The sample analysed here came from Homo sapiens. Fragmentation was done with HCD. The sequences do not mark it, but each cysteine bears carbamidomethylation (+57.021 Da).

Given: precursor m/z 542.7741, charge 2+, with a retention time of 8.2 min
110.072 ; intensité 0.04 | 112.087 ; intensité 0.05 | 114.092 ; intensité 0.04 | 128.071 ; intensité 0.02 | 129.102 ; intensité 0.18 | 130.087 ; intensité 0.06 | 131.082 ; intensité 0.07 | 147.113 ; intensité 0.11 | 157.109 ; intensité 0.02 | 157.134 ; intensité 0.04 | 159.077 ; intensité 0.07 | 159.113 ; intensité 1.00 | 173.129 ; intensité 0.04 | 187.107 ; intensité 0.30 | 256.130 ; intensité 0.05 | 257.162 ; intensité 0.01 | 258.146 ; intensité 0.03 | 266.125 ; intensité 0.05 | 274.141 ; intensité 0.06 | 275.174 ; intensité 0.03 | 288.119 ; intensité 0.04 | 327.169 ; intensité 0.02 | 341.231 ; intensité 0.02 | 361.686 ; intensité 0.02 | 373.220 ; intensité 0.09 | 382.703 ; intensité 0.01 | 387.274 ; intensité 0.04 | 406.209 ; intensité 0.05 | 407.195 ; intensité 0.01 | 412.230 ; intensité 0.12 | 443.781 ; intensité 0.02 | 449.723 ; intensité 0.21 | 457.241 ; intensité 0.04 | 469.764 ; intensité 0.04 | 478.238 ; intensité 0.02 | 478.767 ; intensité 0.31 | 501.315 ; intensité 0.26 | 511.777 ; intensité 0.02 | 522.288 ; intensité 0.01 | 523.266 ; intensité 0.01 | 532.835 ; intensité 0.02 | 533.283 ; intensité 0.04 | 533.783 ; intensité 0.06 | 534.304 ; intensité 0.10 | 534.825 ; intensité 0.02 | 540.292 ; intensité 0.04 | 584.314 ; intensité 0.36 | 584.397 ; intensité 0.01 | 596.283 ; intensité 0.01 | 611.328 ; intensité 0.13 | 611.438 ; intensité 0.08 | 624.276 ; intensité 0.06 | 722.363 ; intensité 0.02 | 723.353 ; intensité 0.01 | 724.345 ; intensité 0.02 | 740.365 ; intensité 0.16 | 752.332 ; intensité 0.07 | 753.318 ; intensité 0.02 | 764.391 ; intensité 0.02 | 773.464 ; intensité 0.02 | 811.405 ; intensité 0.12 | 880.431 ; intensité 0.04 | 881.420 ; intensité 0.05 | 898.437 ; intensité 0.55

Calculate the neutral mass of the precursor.
M = (m/z − 1.00728) × 2 = 1083.534 Da.

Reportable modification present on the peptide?
No, none.

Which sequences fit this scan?
#1 SVSAEAQHQK | 99%

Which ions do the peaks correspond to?
110.07: H immonium | 129.10: y1-18 | 130.09: y1-17 | 131.08: internal-SA-28 | 147.11: y1 | 159.08: internal-SA | 159.11: a2 | 187.11: b2 | 256.13: b3-18 | 257.16: y2-18 | 258.15: y2-17 | 266.13: internal-QH | 274.14: b3 | 275.17: y2 | 288.12: internal-SAE | 327.17: b4-18 | 361.69: y6-18^2+ | 406.21: y7^2+ | 412.23: y3 | 449.72: y8^2+ | 523.27: y4-17 | 540.29: y4 | 611.33: y5 | 722.36: y6-18 | 723.35: y6-17 | 740.37: y6 | 811.41: y7 | 880.43: y8-18 | 881.42: y8-17 | 898.44: y8

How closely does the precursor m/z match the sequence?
+2.5 ppm, based on a calculated m/z of 542.7727.

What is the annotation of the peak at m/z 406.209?
The annotation at m/z 406.209 is y7^2+, which stands for the last 7 residues (AEAQHQK), charge 2+.